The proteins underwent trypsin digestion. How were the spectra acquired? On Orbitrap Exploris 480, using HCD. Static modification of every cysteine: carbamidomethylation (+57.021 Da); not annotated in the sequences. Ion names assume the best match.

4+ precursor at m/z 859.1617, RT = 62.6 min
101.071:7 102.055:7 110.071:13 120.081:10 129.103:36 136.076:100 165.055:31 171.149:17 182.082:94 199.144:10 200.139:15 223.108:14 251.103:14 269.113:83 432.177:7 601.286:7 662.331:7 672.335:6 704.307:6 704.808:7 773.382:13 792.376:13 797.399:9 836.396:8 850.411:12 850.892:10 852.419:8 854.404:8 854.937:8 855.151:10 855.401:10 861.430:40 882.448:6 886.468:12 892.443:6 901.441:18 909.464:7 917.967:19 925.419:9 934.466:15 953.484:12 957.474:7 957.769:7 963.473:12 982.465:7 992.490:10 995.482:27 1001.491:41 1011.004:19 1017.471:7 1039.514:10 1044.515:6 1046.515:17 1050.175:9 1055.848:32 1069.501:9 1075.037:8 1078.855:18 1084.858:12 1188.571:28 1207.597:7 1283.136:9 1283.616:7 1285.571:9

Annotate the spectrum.
y1 +Y	182.082
y2 +S	269.113
y3 +Y	432.177
y8	982.465
y9 +S	1069.501
y11 +SE	1285.571
b2 +AK	200.139
b7	672.335
b8 +T	773.382
b9 +L	886.468
b12 +GTY	1207.597
b16 2+	797.399
b17 2+ +Q	861.430
b18 2+ +L	917.967
b19 2+ +A	953.484
b20 2+ +D	1011.004
b21 2+ +G	1039.514
b22 2+ +A	1075.037
b26 2+	1283.136
b27 3+ +H	901.441
b28 3+ +V	934.466
b29 3+ +S	963.473
b30 3+ +N	1001.491
b31 3+ +Y	1055.848
b32 3+ +S	1084.858
y2-H2O	251.103
b17-H2O 2+	852.419
b18-NH3 2+	909.464
Q immonium	101.071
E immonium	102.055
H immonium	110.071
Y immonium	136.076

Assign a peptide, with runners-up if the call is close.
1) AKANSEATLGTYKGNSQLADGASESLHVSNYSY (99%)

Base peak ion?
m/z 136.076, ion Y immonium, the immonium ion of tyrosine.